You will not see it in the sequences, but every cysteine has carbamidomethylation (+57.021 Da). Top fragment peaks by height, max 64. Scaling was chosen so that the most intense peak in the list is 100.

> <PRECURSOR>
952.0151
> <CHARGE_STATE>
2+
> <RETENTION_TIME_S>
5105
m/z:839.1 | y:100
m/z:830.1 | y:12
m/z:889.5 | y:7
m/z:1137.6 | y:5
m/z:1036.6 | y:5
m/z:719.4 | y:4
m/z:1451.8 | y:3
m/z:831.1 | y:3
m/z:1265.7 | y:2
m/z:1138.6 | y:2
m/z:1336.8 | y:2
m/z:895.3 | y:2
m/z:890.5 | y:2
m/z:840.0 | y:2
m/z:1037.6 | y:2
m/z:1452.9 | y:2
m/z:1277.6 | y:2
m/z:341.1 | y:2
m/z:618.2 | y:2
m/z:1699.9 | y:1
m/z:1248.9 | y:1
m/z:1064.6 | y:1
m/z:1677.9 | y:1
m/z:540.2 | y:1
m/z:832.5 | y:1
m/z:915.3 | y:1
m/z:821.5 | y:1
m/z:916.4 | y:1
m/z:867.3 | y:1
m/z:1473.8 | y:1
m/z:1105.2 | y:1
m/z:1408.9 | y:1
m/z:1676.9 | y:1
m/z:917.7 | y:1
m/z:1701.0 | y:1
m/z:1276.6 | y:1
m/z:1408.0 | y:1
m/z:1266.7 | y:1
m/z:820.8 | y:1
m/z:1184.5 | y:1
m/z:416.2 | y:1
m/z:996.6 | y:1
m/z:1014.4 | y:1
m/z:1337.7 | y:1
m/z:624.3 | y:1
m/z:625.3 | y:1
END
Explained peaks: y7 = 719.4 | y8 +L = 832.5 | y9 +G = 889.5 | y10 +F = 1036.6 | y11 +T = 1137.6 | y12 +Q = 1265.7 | y13 +A = 1336.8 | y14 +D = 1451.8 | y16^2 +PQ = 839.1 | y17^2 +L = 895.3 | b16 = 1699.9 | y16-18^2 = 830.1 | y9+i = 890.5 | y10+i = 1037.6 | y11+i = 1138.6 | y12+i = 1266.7 | y13+i = 1337.7 | y14+i = 1452.9 | b16+i = 1701.0
Matches: {"ILPQDAQTFGLTSDLVGK": "near certain"}
Molecular formula: C85H139N21O28; Explained intensity: 81%; Bonds covered: 11 of 17; From protein: Uncharacterized protein (mhp468, Q600I7); Species: Mesomycoplasma hyopneumoniae; Neutral mass: 1902.016 Da

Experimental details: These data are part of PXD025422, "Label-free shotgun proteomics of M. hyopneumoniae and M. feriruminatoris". Species in the dataset: Mesomycoplasma hyopneumoniae 232 and Mycoplasma feriruminatoris. Experimental condition: strain: 232; material: cells; medium: Hayflick medium without glucose with 0.5% sodium pyruvate; time: 48 h growth. The digest was prepared with trypsin. Acquired on LTQ Orbitrap Velos with CID. Fragment m/z values are accurate only to about 0.5.